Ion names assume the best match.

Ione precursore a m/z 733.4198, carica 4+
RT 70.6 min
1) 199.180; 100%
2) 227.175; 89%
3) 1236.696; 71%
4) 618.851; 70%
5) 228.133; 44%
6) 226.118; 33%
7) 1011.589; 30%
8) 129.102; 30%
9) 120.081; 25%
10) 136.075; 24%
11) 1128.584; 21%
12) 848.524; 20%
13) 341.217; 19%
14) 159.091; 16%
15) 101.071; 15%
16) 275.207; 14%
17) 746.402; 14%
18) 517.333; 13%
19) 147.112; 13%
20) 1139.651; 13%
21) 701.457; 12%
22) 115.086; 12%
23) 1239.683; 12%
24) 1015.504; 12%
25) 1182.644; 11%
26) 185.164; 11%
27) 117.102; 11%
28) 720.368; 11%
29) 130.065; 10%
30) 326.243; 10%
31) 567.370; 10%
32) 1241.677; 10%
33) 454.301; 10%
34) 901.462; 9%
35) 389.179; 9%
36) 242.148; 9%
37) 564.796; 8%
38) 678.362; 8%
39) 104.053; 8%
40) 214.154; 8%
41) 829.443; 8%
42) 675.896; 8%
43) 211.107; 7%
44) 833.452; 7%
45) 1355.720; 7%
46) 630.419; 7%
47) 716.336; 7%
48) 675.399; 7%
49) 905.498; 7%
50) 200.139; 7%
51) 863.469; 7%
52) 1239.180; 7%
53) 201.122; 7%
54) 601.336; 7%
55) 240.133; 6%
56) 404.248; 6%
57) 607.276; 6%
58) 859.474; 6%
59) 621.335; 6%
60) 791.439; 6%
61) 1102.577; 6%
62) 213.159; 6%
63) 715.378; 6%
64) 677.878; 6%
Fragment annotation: 147.112 y1, 275.207 y2, 404.248 y3, 517.333 y4, 630.419 y5, 701.457 y6, 848.524 y7, 1011.589 y8, 1139.651 y9, 1236.696 y10, 618.851 y10++, 675.399 y11++, 1182.644 y21++, 1239.180 y22++, 227.175 b2, 326.243 b3, 454.301 b4, 677.878 b13++, 791.439 b15++, 129.102 y1-H2O, 199.180 a2, 185.164 int LV-CO, 200.139 int VQ-CO, 201.122 int VT, 213.159 int LV, 214.154 int QL-CO, 226.118 int PQ, 228.133 int VQ, 242.148 int QL, 341.217 int LVQ, 389.179 int PQY, 720.368 int PQYFAI, 101.071 Q immonium, 120.081 F immonium, 136.075 Y immonium, 675.896 y11++ isotope, 1239.683 y22++ isotope
Interpretation: ILVQLGETGKVTDINLPQYFAIIEKK, probability 0.99
Chemical formula: C136H224N32O39
Calculated mass: 2929.6528 Da
Matched intensity: 77%
Protein: Coiled-coil domain-containing protein 63 (CCDC63, Q8NA47)

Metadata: Species: Homo sapiens. Conditions of this sample: material: ejaculated spermatozoa. Protein digestion was performed with trypsin. Fragmentation = HCD.